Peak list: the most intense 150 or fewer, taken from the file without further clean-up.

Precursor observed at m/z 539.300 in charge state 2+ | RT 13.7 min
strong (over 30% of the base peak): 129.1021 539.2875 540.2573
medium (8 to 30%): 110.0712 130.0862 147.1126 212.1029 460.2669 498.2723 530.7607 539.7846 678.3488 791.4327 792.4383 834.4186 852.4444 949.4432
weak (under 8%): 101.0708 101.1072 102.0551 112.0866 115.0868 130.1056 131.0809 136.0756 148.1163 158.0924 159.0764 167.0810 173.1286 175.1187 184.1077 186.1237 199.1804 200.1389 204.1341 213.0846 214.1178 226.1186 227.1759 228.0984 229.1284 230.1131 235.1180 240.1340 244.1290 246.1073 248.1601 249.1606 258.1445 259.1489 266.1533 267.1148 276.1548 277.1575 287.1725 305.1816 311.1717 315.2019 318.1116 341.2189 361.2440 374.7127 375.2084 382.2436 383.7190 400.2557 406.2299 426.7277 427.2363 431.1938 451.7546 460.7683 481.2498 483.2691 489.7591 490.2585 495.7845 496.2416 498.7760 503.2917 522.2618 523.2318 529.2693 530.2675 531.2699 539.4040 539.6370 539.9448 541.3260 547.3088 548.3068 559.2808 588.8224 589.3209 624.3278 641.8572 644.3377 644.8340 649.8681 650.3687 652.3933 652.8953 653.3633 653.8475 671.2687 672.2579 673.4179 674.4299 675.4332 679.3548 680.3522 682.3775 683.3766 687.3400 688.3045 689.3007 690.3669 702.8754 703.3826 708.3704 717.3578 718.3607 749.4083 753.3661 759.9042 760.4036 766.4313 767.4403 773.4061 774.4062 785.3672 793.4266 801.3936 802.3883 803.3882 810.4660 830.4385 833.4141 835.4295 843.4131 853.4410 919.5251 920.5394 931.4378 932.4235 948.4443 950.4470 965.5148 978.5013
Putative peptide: SAKIMGEITK (confident, 99%)
PTMs: none; Elemental formula: C46H84N12O15S; Theoretical neutral mass: 1076.5900 Da; Share of listed intensity explained: 29%; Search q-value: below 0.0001; Source protein: Outer membrane chaperone Skp (OmpH) (Amuc_0405, B2UND1); Neutral mass: 1076.585 Da; Residues the ladder does not order: G6-E7
Peak labels: 101.1072 (immonium K) | 102.0551 (immonium E) | 129.1021 (y1-18) | 130.0862 (y1-17) | 130.1056 (y1-18 13C) | 131.0809 (a2) | 147.1126 (y1) | 148.1163 (y1 13C) | 159.0764 (b2) | 248.1601 (y2) | 249.1606 (y2 13C) | 266.1533 (b5^2) | 287.1725 (b3) | 318.1116 (int MGE) | 361.2440 (y3) | 382.2436 (b4-18) | 400.2557 (b4) | 431.1938 (int IMGE) | 451.7546 (y8-17^2) | 460.2669 (y8^2) | 460.7683 (y8^2 13C) | 495.7845 (y9^2) | 547.3088 (y5) | 678.3488 (y6) | 679.3548 (y6 13C) | 680.3522 (y6 13C2) | 717.3578 (b7) | 718.3607 (b7 13C) | 774.4062 (y7-17) | 791.4327 (y7) | 792.4383 (y7 13C) | 830.4385 (b8) | 919.5251 (y8)
Likely also present: KDGSWNIEK, 2+, precursor 538.77. Ions: 244.1290 (b2) | 276.1548 (y2) | 688.3045 (b6) | 801.3936 (b7) | 833.4141 (y7) | 948.4443 (y8)

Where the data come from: The sample originates from Akkermansia muciniphila ATCC BAA-835. The sample: strain: MucT (ATCC BAA-835); material: cells; medium: basal medium; treatment: vehicle control; time: 21 h. Enzyme: trypsin. The instrument was Orbitrap Exploris 480, and the fragmentation method was HCD.